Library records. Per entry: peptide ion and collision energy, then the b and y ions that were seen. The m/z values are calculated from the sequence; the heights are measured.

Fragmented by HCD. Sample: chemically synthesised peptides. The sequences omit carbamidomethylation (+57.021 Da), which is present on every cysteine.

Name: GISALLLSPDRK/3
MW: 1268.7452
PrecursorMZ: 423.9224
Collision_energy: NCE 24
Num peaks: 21
147.113 1 y1
152.111 1 y2(2+)
171.113 13 b2
258.145 5 b3
258.150 5 y4(2+)
301.666 3 y5(2+)
303.214 5 y2
329.182 1 b4
358.208 2 y6(2+)
414.751 10 y7(2+)
442.266 1 b5
471.293 16 y8(2+)
506.811 8 y9(2+)
515.294 20 y4
550.327 100 y10(2+)
562.327 1 b11(2+)
602.326 39 y5
668.434 1 b7
715.410 33 y6
828.494 12 y7
941.578 2 y8

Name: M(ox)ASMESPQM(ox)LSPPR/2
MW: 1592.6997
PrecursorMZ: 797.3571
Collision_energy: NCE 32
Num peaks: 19
175.119 19 y1
219.080 87 b2
272.172 8 y2
306.112 26 b3
369.224 100 y3
437.152 6 b4
456.257 48 y4
471.247 13 y8(2+)
514.763 3 y9(2+)
566.195 7 b5
569.341 16 y5
653.227 3 b6
716.376 12 y6
844.435 3 y7
941.487 70 y8
1028.519 47 y9
1157.562 32 y10
1288.602 25 y11
1375.634 20 y12

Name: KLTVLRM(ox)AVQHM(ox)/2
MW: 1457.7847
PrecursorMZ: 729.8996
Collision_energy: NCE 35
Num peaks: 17
166.053 65 y1
242.186 15 b2
303.112 100 y2
343.234 6 b3
431.171 8 y3
442.302 8 b4
514.818 10 b9(2+)
530.239 5 y4
578.847 18 b10(2+)
601.276 5 y5
609.310 9 y10(2+)
647.377 22 b11(2+)
711.488 9 b6
929.560 7 b8
1017.497 5 y8
1028.629 33 b9
1156.687 45 b10

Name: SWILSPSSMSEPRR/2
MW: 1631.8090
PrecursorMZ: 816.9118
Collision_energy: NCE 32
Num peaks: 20
175.119 24 y1
274.119 100 b2
387.203 44 b3
428.273 28 y3
500.287 4 b4
523.756 21 y9(2+)
557.315 3 y4
567.272 22 y10(2+)
623.814 22 y11(2+)
644.347 4 y5
680.356 16 y12(2+)
773.396 13 y13(2+)
775.388 3 y6
862.420 3 y7
949.452 4 y8
1046.505 38 y9
1133.537 25 y10
1205.551 4 b11
1246.621 21 y11
1359.705 5 y12

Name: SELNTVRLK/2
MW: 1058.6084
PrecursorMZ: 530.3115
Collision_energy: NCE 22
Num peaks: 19
147.113 10 y1
217.082 62 b2
260.197 6 y2
330.166 19 b3
365.732 6 y6(2+)
400.717 6 b7(2+)
416.298 13 y3
422.274 100 y7(2+)
444.209 5 b4
457.259 2 b8(2+)
486.795 9 y8(2+)
515.366 15 y4
545.257 6 b5
616.414 24 y5
644.325 2 b6
730.457 52 y6
800.426 11 b7
843.541 36 y7
913.510 17 b8

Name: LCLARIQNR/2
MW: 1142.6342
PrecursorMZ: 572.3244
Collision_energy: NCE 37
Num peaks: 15
175.119 89 y1
274.122 100 b2
289.162 11 y2
343.706 4 y5(2+)
379.225 4 y6(2+)
387.206 17 b3
417.220 26 y3
435.767 17 y7(2+)
515.782 19 y8(2+)
530.305 43 y4
614.344 24 b5
727.428 6 b6
855.487 18 b7
870.527 4 y7
969.530 26 b8

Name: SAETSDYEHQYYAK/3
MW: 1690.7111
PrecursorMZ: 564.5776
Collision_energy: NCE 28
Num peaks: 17
147.113 17 y1
159.076 82 b2
218.150 11 y2
288.119 10 b3
389.167 5 b4
405.201 5 y6(2+)
469.722 4 y7(2+)
544.277 14 y4
551.254 27 y8(2+)
608.767 16 y9(2+)
652.283 53 y10(2+)
672.335 11 y5
702.807 84 y11(2+)
767.328 100 y12(2+)
802.847 14 y13(2+)
809.394 13 y6
1101.500 5 y8

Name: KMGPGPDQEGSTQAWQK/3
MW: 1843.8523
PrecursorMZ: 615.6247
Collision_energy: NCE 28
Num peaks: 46
147.113 24 y1
260.143 19 b2
275.171 22 y2
284.649 1 b6(2+)
317.164 12 b3
330.677 4 y5(2+)
342.163 12 b7(2+)
381.201 16 y6(2+)
406.192 16 b8(2+)
414.217 4 b4
424.717 5 y7(2+)
453.227 6 y8(2+)
461.251 37 y3
470.713 25 b9(2+)
471.238 25 b5
499.224 13 b10(2+)
517.749 1 y9(2+)
532.288 60 y4
542.740 6 b11(2+)
568.291 2 b6
581.778 3 y10(2+)
593.264 3 b12(2+)
639.291 5 y11(2+)
657.293 7 b13(2+)
660.346 41 y5
683.318 47 b7
687.818 5 y12(2+)
692.812 11 b14(2+)
716.329 2 y13(2+)
761.394 45 y6
764.855 11 y14(2+)
785.851 5 b15(2+)
793.366 15 y15(2+)
811.377 37 b8
848.426 35 y7
849.881 4 b16(2+)
905.448 100 y8
940.419 22 b9
997.441 13 b10
1034.490 25 y9
1084.473 8 b11
1162.549 1 y10
1185.521 3 b12
1277.576 1 y11
1313.579 1 b13
1384.616 3 b14

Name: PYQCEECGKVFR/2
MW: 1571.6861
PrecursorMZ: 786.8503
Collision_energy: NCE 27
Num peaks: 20
175.119 20 y1
261.123 42 b2
322.187 21 y2
389.182 40 b3
421.256 24 y3
549.213 8 b4
592.763 13 y9(2+)
606.372 15 y5
656.792 87 y10(2+)
738.324 70 y11(2+)
766.403 28 y6
807.298 7 b6
895.445 30 y7
1024.488 33 y8
1152.445 6 b9
1184.519 100 y9
1251.513 6 b10
1312.577 59 y10
1398.582 6 b11
1475.641 22 y11

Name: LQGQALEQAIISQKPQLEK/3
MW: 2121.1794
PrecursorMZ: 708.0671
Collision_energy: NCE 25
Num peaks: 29
147.113 2 y1
242.150 40 b2
276.155 1 y2
299.171 5 b3
389.239 1 y3
427.230 4 b4
479.272 2 y8(2+)
498.267 2 b5
535.814 2 y9(2+)
592.356 1 y10(2+)
611.351 1 b6
614.351 6 y5
627.874 2 y11(2+)
691.904 4 y12(2+)
742.446 2 y6
756.425 12 y13(2+)
812.967 15 y14(2+)
848.486 20 y15(2+)
870.504 1 y7
912.515 8 y16(2+)
939.489 3 b9
941.026 100 y17(2+)
957.536 8 y8
988.544 1 b18(2+)
1005.055 4 y18(2+)
1052.573 2 b10
1070.620 5 y9
1183.704 2 y10
1254.742 1 y11

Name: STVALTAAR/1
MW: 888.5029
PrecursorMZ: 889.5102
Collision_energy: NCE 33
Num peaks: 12
175.119 92 y1
246.156 11 y2
288.155 34 b3
317.193 13 y3
359.193 100 b4
418.241 12 y4
472.277 27 b5
531.325 8 y5
573.324 24 b6
644.361 7 b7
701.430 7 y7
715.398 9 b8

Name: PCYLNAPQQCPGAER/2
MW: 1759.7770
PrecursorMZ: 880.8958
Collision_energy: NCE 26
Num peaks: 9
258.091 21 b2
421.154 11 b3
529.273 18 y5
534.238 10 b4
648.281 6 b5
719.318 27 b6
1042.474 100 y9
1113.511 22 y10
1227.553 26 y11

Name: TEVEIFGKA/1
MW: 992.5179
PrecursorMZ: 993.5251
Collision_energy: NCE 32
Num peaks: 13
218.150 14 y2
231.098 61 b2
275.171 22 y3
330.166 45 b3
422.240 51 y4
459.209 100 b4
535.324 19 y5
572.293 22 b5
664.366 8 y6
719.361 2 b6
763.435 6 y7
776.383 3 b7
904.477 2 b8